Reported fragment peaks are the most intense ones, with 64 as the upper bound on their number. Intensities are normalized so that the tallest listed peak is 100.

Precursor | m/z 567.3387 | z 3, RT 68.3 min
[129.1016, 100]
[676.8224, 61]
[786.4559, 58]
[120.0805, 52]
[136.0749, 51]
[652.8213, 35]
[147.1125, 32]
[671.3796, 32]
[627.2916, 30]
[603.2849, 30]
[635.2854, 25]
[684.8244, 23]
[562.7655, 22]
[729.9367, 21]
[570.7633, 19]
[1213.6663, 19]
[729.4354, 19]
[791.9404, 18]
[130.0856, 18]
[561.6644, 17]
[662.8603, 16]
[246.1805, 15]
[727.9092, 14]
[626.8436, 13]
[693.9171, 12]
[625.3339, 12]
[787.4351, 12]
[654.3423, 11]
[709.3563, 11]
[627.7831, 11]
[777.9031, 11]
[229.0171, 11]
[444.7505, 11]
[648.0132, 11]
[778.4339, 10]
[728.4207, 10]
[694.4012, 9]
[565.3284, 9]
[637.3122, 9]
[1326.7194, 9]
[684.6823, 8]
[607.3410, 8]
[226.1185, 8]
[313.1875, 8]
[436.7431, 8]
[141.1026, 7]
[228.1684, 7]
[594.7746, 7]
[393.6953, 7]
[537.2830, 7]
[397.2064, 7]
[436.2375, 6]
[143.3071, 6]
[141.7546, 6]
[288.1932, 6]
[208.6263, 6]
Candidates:
#1 KNAGSLLTRSLAEIVK	good
PTMs: none | Formula: C74H134N22O23 | Theoretical neutral mass: 1698.9992 Da | Precursor mass error: -2.9 ppm | Share of listed intensity explained: 35% | Bonds covered: 6 of 15 | Species: Homo sapiens | Observed mass: 1698.994 Da | Residues whose order the peaks leave open: G4-E13
What each peak is:
y1-H2O	129.1016
y15^2	786.4559
y1	147.1125
b13^2	671.3796
y14^2 13C	729.9367
y14^2	729.4354
y1-NH3	130.0856
precursor-NH3^3	561.6644
b13-NH3^2	662.8603
y2	246.1805
y13^2	693.9171
b2-NH3	226.1185
y2-H2O	228.1684

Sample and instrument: Species sampled: Homo sapiens. Sample conditions: material: frontal cortex; clinical group: Alzheimer's disease. Proteins were proteolysed with Lys-N. Instrument and fragmentation method: Orbitrap Eclipse, HCD.